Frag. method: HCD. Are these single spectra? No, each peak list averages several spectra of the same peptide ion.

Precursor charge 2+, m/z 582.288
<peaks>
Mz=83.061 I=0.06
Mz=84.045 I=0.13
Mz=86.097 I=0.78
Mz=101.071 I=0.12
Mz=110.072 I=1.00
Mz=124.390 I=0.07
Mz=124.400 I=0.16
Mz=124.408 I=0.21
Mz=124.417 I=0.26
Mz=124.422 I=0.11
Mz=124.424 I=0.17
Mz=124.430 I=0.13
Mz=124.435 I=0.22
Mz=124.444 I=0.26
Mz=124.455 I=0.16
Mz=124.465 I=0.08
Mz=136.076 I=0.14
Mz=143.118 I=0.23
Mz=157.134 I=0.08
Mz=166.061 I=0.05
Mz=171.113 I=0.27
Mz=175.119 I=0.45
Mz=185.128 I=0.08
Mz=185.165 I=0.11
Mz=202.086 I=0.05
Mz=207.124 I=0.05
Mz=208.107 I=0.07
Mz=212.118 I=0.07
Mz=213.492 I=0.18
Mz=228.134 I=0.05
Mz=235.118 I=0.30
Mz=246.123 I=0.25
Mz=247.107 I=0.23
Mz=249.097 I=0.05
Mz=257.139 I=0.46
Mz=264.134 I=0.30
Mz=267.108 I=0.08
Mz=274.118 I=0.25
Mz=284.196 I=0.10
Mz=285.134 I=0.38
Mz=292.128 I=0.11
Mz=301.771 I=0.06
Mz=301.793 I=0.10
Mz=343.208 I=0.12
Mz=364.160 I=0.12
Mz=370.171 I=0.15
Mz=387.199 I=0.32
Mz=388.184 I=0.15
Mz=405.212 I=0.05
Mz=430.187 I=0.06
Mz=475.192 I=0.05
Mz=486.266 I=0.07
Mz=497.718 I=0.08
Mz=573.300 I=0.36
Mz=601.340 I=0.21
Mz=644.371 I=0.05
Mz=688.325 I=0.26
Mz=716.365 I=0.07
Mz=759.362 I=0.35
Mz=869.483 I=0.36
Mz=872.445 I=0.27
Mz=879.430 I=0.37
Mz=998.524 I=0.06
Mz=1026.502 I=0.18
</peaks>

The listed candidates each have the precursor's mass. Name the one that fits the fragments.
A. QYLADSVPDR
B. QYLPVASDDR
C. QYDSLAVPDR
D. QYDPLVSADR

QYLADSVPDR, option A.

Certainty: 99%
Interpreted peaks: 84.045 = Imm-Q-NH3; 86.097 = Imm-L/I; 101.071 = a1; 136.076 = Imm-Y; 175.119 = y1; 264.134 = a2; 274.118 = b2-H2O; 292.128 = b2; 370.171 = y3-NH3; 387.199 = y3; 388.184 = b3-NH3; 405.212 = b3; 486.266 = y4; 573.300 = y5; 688.325 = y6; 759.362 = y7; 872.445 = y8